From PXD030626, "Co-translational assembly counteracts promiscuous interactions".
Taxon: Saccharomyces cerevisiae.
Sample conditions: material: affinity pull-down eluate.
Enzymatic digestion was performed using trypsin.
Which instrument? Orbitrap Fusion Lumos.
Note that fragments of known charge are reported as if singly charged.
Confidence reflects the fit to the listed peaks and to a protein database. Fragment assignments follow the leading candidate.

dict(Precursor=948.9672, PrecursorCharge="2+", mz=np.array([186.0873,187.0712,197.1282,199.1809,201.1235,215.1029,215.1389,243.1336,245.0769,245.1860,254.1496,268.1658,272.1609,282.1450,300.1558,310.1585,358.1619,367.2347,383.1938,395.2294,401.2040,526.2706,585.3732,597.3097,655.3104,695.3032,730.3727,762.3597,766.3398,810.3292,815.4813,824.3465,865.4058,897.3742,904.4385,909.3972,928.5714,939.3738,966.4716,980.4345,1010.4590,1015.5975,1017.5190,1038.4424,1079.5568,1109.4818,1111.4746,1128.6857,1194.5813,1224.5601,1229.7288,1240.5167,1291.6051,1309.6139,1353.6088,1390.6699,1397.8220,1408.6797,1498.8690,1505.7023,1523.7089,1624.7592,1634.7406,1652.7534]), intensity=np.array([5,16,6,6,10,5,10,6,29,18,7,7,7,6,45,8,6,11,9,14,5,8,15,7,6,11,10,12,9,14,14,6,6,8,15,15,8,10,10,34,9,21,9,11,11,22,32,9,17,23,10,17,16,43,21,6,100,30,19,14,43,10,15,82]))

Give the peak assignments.
245.1860 y2 +IL, 187.0712 b2 +EG, 300.1558 b3 +I, 966.4716 b9, 1079.5568 b10 +L, 1194.5813 b11 +D, 1309.6139 b12 +D, 655.3104 b12(2+), 1408.6797 b13 +V, 1523.7089 b14 +D, 762.3597 b14(2+), 1652.7534 b15 +E, 282.1450 b3-H2O, 395.2294 b4-H2O, 526.2706 b5-H2O, 597.3097 b6-H2O, 1291.6051 b12-H2O, 1390.6699 b13-H2O, 1505.7023 b14-H2O, 1634.7406 b15-H2O, 272.1609 a3, 1624.7592 a15, 215.1029 int(VD), 215.1389 int(EI-CO), 243.1336 int(EI), 245.0769 int(DE), 358.1619 int(DEI)

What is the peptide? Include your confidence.
EGILMAVDHLDDVDEIL (0.99)

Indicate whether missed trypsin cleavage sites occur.
No missed cleavages.

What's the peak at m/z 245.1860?
The ion y2 gives the peak at m/z 245.1860; it corresponds to the last 2 residues (IL), charge 1+.

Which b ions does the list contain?
b2, b3, b9, b10, b11, b12, b13, b14 and b15.

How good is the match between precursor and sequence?
Expected m/z 948.9666; deviation +0.6 ppm.